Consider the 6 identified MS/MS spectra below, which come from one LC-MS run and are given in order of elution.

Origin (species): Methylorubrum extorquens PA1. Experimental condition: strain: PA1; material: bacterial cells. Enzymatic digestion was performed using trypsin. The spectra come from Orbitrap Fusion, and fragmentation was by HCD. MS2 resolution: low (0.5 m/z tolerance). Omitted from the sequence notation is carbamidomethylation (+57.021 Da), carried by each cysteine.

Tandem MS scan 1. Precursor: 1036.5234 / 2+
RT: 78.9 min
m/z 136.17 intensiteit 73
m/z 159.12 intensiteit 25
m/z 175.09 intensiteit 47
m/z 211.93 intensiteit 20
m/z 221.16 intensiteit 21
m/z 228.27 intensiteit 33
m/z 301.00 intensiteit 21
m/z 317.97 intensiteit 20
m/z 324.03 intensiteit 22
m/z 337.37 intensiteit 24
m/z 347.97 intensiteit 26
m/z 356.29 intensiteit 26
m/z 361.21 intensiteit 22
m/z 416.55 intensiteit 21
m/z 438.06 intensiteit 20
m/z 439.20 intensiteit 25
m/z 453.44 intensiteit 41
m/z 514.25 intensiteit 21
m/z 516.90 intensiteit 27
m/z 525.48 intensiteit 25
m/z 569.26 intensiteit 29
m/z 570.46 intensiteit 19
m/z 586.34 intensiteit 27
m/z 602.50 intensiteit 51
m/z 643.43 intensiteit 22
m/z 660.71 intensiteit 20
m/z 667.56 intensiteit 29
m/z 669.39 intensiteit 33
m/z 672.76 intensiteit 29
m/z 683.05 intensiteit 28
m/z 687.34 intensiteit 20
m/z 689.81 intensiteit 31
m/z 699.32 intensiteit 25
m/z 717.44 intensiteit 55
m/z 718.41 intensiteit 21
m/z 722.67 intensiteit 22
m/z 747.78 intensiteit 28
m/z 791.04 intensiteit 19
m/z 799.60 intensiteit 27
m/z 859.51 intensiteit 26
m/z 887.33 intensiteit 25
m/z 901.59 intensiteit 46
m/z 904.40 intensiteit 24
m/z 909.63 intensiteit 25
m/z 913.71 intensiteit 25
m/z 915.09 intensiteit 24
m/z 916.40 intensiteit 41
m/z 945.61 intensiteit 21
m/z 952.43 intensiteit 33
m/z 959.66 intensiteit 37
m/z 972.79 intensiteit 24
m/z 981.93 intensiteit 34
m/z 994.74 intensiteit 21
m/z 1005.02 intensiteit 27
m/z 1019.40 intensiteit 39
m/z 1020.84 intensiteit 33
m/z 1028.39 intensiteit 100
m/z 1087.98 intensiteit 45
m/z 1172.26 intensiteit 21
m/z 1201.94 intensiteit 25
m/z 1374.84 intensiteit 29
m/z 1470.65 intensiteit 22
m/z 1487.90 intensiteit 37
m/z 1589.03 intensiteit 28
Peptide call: GALNETNGDLEAAVDWLRK, probability 99%
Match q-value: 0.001 | Protein: Elongation factor Ts (tsf, A9W4G4)
Matched peaks: 416.55 (y(3)+), 602.50 (y(4)+), 717.44 (y(5)+), 1087.98 (y(9)+), 687.34 (y(12)++), 916.40 (y(16)++), 972.79 (y(17)++), 356.29 (b(4)+), 586.34 (b(6)+), 1470.65 (b(15)+), 799.60 (y(6)-NH3+), 569.26 (b(6)-NH3+), 159.12 (imm W), 718.41 (y(5)+ M+1)

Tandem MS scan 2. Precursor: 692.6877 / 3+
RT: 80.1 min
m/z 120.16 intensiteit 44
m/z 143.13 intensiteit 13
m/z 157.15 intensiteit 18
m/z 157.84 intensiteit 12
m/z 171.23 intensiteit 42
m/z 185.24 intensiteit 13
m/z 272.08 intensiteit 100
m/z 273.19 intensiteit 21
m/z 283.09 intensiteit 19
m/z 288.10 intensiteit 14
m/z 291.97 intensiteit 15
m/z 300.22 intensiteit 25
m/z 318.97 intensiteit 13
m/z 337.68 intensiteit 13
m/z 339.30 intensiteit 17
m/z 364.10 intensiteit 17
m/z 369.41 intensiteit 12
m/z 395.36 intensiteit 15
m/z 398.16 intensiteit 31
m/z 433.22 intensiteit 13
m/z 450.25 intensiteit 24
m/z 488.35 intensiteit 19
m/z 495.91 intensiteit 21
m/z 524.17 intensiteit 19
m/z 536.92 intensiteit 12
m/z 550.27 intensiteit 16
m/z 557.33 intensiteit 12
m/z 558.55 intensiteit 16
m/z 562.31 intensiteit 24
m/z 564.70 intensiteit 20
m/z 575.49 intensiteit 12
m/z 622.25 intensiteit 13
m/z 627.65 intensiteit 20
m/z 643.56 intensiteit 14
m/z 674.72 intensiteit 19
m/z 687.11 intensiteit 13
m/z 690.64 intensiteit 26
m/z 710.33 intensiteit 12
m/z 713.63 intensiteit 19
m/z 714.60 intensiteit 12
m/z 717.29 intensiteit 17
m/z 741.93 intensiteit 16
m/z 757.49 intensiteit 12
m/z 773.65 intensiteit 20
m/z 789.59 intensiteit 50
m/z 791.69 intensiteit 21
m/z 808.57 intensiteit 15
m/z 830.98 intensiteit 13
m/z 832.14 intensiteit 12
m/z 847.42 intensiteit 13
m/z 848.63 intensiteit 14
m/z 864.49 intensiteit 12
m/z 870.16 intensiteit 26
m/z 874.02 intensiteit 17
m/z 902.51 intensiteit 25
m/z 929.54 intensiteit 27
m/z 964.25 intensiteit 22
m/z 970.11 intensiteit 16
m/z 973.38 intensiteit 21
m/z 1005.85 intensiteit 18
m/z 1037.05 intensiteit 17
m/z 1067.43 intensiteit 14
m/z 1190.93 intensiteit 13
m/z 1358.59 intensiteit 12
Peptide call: AVELGTQMCIAIVDSGGNLK, probability 90%
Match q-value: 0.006 | Protein: Formaldehyde-sensing protein EfgA (efgA, P0DX96)
Matched peaks: 488.35 (y(5)+), 575.49 (y(6)+), 690.64 (y(7)+), 789.59 (y(8)+), 902.51 (y(9)+), 171.23 (b(2)+), 300.22 (b(3)+), 557.33 (y(6)-H2O+), 143.13 (a(2)+), 272.08 (a(3)+), 395.36 (b(4)-H2O+ or y(8)++), 973.38 (b(9)-NH3+ or y(10)+), 687.11 (prec-H2O+++)

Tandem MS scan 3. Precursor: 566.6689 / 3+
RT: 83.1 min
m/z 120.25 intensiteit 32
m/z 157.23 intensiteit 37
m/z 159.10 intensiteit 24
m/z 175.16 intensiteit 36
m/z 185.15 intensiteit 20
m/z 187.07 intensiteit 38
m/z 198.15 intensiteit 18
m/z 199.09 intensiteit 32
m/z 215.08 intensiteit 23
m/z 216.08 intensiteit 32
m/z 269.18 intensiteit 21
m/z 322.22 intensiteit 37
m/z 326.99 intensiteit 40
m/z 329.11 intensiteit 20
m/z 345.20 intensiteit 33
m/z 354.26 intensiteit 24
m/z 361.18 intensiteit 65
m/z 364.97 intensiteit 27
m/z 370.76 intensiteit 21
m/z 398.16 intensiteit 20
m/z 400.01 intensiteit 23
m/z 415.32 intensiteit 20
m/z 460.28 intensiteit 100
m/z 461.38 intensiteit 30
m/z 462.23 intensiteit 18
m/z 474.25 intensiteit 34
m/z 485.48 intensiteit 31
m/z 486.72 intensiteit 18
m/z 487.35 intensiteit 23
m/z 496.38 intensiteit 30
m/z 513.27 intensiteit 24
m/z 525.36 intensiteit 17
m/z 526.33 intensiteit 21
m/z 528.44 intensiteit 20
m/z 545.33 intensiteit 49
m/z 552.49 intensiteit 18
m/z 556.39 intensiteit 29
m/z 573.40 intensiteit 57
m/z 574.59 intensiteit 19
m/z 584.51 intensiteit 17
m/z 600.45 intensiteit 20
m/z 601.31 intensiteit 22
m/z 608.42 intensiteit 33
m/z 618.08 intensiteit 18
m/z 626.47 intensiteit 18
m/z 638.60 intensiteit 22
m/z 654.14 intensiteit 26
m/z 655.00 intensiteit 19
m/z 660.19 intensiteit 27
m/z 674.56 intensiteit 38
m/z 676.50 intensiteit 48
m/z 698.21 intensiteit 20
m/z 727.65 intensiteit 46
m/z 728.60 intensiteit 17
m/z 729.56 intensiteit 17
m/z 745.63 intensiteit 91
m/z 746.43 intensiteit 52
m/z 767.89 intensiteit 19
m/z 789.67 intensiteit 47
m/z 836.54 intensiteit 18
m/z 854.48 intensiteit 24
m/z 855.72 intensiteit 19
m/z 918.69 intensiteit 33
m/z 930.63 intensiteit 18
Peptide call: ALTNLIGNGVATIVVSR, probability 99%
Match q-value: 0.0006
Matched peaks: 175.16 (y(1)+), 361.18 (y(3)+), 460.28 (y(4)+), 573.40 (y(5)+), 674.56 (y(6)+), 745.63 (y(7)+), 185.15 (b(2)+), 513.27 (b(5)+), 626.47 (b(6)+), 854.48 (b(9)+), 556.39 (y(5)-NH3+), 608.42 (b(6)-H2O+), 836.54 (b(9)-H2O+), 157.23 (a(2)+ or y(1)-H2O+), 461.38 (y(4)+ M+1), 574.59 (y(5)+ M+1)

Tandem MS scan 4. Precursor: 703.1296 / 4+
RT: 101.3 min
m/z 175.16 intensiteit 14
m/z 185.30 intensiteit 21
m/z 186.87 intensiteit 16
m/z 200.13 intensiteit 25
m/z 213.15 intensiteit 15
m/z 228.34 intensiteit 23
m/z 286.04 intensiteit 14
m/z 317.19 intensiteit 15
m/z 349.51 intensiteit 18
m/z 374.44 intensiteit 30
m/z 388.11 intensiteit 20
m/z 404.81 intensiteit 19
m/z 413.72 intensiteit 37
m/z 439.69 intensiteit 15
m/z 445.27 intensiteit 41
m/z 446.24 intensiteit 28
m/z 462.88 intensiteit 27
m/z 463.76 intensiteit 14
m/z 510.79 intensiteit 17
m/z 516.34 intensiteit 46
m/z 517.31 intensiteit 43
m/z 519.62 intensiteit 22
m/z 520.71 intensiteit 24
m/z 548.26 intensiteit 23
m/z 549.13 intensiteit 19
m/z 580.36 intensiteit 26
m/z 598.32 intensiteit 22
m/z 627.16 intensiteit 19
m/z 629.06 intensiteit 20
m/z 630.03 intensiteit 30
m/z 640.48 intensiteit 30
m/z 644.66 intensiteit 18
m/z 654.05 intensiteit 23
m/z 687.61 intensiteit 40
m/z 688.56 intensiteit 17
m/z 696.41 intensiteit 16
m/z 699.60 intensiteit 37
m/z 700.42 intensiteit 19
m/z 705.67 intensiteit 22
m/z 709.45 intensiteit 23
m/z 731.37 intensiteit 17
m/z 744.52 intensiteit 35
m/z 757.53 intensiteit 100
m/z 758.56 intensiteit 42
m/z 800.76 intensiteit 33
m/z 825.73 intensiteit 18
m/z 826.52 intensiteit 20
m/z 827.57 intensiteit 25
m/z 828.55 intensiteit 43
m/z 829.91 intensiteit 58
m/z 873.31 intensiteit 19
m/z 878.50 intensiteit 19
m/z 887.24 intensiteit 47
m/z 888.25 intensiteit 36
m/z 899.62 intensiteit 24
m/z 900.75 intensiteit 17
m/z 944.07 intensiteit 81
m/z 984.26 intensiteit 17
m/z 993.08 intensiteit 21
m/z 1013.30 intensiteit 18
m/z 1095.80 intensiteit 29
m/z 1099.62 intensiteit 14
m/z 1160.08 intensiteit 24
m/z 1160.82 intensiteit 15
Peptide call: QVGSLIVQVLDGIAEKGDGGDAAVEAAVK, probability 98%
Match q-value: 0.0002 | Protein: Serine hydroxymethyltransferase (glyA, A9VYW6)
Matched peaks: 317.19 (y(3)+), 687.61 (y(7)+), 644.66 (y(14)++), 744.52 (y(16)++), 800.76 (y(17)++), 829.91 (y(18)++), 887.24 (y(19)++), 993.08 (y(21)++), 200.13 (a(2)+), 228.34 (b(2)+ or y(2)-H2O+), 580.36 (b(6)-H2O+ or y(13)++), 598.32 (b(6)+ or y(6)-H2O+), 688.56 (y(7)+ M+1)

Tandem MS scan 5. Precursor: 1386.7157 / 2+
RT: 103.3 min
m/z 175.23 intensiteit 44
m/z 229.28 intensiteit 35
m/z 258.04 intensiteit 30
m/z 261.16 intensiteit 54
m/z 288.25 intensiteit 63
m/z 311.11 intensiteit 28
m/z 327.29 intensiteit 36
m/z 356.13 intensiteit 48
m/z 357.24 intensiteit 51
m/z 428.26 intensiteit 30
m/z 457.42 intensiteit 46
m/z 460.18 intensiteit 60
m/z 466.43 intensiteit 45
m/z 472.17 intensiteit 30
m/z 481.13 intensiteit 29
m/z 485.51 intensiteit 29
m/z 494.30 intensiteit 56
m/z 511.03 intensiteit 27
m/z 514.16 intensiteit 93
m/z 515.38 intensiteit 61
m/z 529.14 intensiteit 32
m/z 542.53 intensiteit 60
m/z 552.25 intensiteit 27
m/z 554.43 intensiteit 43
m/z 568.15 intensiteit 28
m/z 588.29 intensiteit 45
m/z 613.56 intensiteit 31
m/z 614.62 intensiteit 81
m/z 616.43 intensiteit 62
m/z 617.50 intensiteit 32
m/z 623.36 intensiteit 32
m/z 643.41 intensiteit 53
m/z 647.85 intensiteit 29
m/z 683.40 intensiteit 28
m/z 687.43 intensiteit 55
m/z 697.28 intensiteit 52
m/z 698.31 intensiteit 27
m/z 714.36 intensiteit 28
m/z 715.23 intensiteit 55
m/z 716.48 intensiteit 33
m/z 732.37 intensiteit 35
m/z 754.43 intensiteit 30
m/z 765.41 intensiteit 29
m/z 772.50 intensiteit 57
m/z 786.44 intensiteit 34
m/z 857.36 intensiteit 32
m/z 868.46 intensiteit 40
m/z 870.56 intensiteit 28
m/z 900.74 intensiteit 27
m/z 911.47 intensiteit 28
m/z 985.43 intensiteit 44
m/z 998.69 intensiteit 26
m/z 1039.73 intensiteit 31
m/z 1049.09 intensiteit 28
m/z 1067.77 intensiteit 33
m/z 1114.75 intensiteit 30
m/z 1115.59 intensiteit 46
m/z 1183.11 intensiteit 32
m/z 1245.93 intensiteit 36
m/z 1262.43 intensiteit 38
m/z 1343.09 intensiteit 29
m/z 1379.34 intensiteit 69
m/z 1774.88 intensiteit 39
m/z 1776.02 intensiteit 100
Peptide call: AMEAGVGVGILPDYAVDGNESLVQVLR, probability 90%
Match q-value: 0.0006 | Protein: LysR family transcriptional regulator (BK022_18770, A0A1S1NXM7)
Matched peaks: 288.25 (y(2)+), 614.62 (y(5)+), 1114.75 (y(10)+), 1774.88 (y(16)+), 460.18 (b(5)+), 616.43 (b(7)+), 715.23 (b(8)+), 772.50 (b(9)+), 998.69 (b(11)+), 754.43 (b(9)-H2O+), 175.23 (y(1)+ or a(2)+), 617.50 (b(7)+ M+1)

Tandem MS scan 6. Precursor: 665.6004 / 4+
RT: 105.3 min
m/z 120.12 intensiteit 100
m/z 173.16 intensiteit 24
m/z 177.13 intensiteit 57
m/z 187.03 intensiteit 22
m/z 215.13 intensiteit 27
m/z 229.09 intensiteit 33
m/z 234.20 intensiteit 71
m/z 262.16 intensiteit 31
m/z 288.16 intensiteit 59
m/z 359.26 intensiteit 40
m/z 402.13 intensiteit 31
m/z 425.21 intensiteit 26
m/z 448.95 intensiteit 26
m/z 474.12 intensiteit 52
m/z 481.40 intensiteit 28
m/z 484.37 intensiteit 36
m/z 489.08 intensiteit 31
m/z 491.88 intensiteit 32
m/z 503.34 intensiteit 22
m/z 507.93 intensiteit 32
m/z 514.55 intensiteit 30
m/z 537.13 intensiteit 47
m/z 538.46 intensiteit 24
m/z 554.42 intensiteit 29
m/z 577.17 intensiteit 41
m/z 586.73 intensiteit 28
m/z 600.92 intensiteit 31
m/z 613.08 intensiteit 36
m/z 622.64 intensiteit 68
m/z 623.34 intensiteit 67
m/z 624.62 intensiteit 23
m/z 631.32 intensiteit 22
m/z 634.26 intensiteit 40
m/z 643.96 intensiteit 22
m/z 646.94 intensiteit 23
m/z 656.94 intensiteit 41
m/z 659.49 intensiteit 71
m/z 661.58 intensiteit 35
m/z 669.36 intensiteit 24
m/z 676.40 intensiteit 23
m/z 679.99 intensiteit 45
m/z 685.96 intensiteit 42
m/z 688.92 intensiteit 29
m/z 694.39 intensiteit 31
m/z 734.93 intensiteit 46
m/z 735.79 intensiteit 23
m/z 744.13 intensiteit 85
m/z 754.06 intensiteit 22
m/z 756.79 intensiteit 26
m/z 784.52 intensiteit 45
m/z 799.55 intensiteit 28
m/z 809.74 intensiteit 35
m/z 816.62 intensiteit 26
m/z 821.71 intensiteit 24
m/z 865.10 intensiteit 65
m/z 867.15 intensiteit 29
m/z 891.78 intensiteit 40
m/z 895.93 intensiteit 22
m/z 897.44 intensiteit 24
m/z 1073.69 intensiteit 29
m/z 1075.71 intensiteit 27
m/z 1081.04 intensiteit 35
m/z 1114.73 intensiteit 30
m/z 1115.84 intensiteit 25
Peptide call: TADVLGFVQPEDALKAAEAVMTVQR, probability 90%
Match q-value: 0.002 | Protein: Sulfite reductase [NADPH] hemoprotein beta-component (cysI, A9W4X6)
Matched peaks: 402.13 (y(3)+), 503.34 (y(4)+), 634.26 (y(5)+), 1075.71 (y(10)+), 538.46 (y(10)++), 694.39 (y(13)++), 816.62 (y(15)++), 865.10 (y(16)++), 577.17 (y(16)+++), 1081.04 (y(20)++), 173.16 (b(2)+), 288.16 (b(3)+), 676.40 (a(7)+), 120.12 (imm F)